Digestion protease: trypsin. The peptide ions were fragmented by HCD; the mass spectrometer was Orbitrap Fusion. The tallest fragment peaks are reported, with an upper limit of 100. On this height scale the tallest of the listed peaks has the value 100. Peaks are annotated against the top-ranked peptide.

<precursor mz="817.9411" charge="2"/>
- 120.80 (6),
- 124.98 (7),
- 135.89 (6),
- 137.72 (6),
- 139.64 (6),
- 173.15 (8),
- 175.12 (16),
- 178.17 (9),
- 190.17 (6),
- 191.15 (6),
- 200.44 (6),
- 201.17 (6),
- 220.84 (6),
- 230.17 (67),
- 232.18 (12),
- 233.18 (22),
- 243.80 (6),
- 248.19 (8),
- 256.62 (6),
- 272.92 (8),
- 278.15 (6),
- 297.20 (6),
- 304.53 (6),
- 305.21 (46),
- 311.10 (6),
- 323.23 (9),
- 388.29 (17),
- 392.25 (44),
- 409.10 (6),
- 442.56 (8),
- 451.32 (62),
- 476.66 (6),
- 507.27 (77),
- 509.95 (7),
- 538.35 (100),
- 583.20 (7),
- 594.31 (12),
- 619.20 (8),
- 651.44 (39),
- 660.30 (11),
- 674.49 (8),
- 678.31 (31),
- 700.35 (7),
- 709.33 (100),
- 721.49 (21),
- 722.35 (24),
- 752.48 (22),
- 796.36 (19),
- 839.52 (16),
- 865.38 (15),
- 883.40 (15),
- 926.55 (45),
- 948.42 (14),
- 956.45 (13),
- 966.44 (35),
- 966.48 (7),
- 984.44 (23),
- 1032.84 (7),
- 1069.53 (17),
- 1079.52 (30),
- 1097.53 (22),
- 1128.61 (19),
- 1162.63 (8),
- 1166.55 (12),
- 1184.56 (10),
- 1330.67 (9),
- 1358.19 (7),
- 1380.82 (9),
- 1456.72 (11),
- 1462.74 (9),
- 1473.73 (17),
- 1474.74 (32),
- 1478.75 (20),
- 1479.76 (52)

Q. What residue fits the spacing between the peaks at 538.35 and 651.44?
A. The difference is 113.09, which corresponds to leucine or isoleucine (L/I), residue mass 113.08.

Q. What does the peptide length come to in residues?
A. A total of 10 residues.

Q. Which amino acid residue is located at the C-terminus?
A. K, lysine.

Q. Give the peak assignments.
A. 451.32 [y1 +K(tmtpro)], 538.35 [y2 +S], 651.44 [y3 +L], 752.48 [y4 +T], 839.52 [y5 +S], 926.55 [y6 +S], 1128.61 [y8 +SD], 392.25 [b1 +(tmtpro)-S], 507.27 [b2 +D], 594.31 [b3 +S], 709.33 [b4 +D], 796.36 [b5 +S], 883.40 [b6 +S], 984.44 [b7 +T], 1097.53 [b8 +L], 1184.56 [b9 +S], 865.38 [b6-H2O], 966.44 [b7-H2O], 1079.52 [b8-H2O], 1166.55 [b9-H2O], 956.45 [a7], 1069.53 [a8], 305.21 [cleaved tag]

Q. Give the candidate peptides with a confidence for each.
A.
1. (tmtpro)-SDSDSSTLSK(tmtpro) (99%)

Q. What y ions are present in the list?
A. y1, y2, y3, y4, y5, y6 and y8.

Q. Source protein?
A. WW and C2 domain containing 1 (Wwc1, A0ABK0L144), residues 941 to 950.